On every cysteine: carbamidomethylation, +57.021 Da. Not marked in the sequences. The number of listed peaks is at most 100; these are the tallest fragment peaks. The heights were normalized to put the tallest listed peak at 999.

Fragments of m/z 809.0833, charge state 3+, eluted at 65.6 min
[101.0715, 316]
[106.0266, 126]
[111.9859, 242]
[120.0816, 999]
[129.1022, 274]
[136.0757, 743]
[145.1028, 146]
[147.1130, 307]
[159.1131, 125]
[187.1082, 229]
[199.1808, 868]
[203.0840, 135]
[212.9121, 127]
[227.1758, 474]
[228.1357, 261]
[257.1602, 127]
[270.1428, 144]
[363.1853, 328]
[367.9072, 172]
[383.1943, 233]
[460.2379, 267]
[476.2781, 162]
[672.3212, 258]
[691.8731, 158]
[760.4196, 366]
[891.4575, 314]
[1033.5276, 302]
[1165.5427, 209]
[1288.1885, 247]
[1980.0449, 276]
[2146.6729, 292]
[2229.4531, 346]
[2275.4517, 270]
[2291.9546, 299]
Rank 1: LIASENYSSLSVQAAMGNLLTDK, 90%
Formula: C104H173N27O37S; Calculated mass: 2424.2206 Da; Error: +3.1 ppm; Intensity explained: 44%; Neutral mass: 2424.228 Da
Labelled peaks:
  147.1130 y1
  363.1853 y3
  476.2781 y4
  760.4196 y7
  891.4575 y8
  1033.5276 y10
  227.1758 b2
  129.1022 y1-H2O
  199.1808 a2
  101.0715 immonium Q
  136.0757 immonium Y

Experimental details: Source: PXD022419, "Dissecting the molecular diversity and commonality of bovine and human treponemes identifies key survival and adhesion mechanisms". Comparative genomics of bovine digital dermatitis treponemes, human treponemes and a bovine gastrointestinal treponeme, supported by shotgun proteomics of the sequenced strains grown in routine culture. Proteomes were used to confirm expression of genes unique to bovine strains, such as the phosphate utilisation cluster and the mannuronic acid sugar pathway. Sample details: organism: Treponema pedis; material: cell pellet. Protease for the digest: trypsin. Note that the instrument was Q Exactive.